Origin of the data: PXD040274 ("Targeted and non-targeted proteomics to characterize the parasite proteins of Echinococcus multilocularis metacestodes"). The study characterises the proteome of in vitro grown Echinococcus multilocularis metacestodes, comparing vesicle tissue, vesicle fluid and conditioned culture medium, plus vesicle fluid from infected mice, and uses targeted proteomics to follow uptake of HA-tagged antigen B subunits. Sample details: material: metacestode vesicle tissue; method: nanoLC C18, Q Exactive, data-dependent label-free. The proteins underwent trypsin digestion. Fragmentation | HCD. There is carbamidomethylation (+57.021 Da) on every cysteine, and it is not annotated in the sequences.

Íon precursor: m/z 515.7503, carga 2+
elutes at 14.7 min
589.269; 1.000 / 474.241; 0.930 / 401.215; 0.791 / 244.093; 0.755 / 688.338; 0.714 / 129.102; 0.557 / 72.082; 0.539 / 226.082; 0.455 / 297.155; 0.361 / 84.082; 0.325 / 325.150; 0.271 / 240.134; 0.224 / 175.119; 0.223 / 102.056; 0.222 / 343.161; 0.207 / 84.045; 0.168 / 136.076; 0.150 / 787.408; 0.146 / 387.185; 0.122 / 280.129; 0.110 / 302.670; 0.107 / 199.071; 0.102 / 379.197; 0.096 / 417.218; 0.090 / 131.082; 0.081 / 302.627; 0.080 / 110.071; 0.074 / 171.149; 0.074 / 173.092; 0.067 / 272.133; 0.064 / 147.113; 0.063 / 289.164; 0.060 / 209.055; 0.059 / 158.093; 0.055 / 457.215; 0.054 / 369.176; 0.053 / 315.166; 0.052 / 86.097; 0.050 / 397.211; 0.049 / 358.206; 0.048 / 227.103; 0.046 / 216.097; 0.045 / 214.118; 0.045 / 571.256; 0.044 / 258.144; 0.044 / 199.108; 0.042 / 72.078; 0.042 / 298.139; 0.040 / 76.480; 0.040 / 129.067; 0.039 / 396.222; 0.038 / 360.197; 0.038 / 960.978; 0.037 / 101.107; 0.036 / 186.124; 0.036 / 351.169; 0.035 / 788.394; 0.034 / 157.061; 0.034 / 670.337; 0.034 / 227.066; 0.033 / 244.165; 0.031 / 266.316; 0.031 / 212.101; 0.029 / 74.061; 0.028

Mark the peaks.
175.12 [y_1]; 289.16 [y_3]; 360.20 [y_4]; 417.22 [y_5]; 474.24 [y_6]; 589.27 [y_7]; 688.34 [y_8]; 787.41 [y_9]; 244.09 [b_2]; 343.16 [b_3]; 158.09 [y_1-17]; 272.13 [y_3-17]; 457.22 [y_6-17]; 571.26 [y_7-18]; 226.08 [b_2-18]; 227.07 [b_2-17]; 325.15 [b_3-18]; 102.06 [a_1]; 216.10 [a_2]; 315.17 [a_3]; 129.07 [internal GA]; 186.12 [internal NV-28]; 214.12 [internal NV]; 72.08 [immonium V]; 84.05 [immonium E-18]

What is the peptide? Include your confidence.
ENVVDGGAGGR (secure, 99%)

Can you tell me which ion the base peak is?
Peak at m/z 589.269, assigned y_7: the last 7 residues (DGGAGGR), charge 1+.

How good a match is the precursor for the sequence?
theoretical_mz=515.7492; error=+2.0 ppm.